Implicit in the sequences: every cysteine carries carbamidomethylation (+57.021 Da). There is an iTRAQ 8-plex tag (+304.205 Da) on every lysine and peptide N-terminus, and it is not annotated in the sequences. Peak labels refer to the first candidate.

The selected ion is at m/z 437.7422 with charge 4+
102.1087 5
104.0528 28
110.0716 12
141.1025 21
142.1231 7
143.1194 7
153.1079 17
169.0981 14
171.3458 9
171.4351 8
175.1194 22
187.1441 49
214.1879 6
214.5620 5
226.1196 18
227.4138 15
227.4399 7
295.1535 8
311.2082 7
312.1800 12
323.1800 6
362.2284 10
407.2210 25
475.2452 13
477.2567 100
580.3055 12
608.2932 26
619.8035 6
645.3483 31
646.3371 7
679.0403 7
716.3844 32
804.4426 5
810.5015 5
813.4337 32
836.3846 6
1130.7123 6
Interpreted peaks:
imm M	104.0528
imm H	110.0716
int. PA-CO	141.1025
int. PA	169.0981
y1+	175.1194
int. PAG	226.1196
y2-NH3+	295.1535
y2+	312.1800
y5++	323.1800
b1+	362.2284
y7++	407.2210
y3+	475.2452
b2+	477.2567
a3+	580.3055
b3+	608.2932
y5+	645.3483
y6+	716.3844
y7+	813.4337
Candidate sequences: {"GDMITLPAGIYHR": "99%"}
Chemical formula: C71[13C]7H126N21[15N]O21S | Calculated monoisotopic mass: 1746.9394 Da | Mass error: +0.2 ppm | Explained intensity: 69% | From protein: Acireductone dioxygenase (ADI1, A0A8C2R064) | Protein positions: 130-142 | Protein's organism: Capra hircus

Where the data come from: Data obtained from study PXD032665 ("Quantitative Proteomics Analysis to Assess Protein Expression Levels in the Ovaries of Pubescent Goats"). Material from Capra hircus was analysed. Sample conditions: strain: Anhui white goat; material: ovary; itraq mix: prepubertal and pubertal ovaries. Enzymatic digestion was performed using trypsin. Measurements were performed with Q Exactive HF as the instrument.